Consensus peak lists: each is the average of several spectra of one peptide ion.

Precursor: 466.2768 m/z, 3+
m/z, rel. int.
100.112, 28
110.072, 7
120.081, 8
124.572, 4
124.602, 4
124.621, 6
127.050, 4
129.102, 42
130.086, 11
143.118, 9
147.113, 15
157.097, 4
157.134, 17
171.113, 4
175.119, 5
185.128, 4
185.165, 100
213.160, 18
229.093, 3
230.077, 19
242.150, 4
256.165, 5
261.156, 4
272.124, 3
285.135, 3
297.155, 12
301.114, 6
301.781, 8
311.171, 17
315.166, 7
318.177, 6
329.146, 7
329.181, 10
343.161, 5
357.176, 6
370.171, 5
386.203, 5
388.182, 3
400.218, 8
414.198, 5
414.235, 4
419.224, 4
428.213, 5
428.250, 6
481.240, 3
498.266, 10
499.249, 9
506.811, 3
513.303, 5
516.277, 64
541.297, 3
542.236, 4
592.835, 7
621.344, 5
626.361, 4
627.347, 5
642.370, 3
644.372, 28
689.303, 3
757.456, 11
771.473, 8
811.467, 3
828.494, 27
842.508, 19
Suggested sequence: IVGDGIAI[+14.0157]KPTGNK [99%]
Calculated mass: 1395.8086 Da; Explained intensity: 65%; Bond coverage: 11 of 13; Source protein: PTS system glucose-specific EIIA component (crr, P69783); Position in protein: 46-59; Species: Escherichia coli; Residues whose order the peaks leave open: G3-D4, G5-I6
Peak annotations:
- y1, 147.113
- y2, 261.156
- y3, 318.177
- y4, 419.224
- y5, 516.277
- y6, 644.372
- y7, 771.473
- y8, 842.508
- y10(2+), 506.811
- y12(2+), 592.835
- y13(2+), 642.370
- b2, 213.160
- y1-18, 129.102
- y1-17, 130.086
- y5-18, 498.266
- y5-17, 499.249
- y6-17, 627.347
- a2, 185.165
- GI-28 internal, 143.118
- VG internal, 157.097
- IA-28 internal, 157.134
- GI internal, 171.113
- IA internal, 185.128
- GDG internal, 230.077
- GIA internal, 242.150
- VGD internal, 272.124
- VGDG internal, 329.146
- GDGI internal, 343.161
- DGIA internal, 357.176
- PTGN internal, 370.171

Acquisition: Organism: Escherichia coli. The fragments were produced by HCD.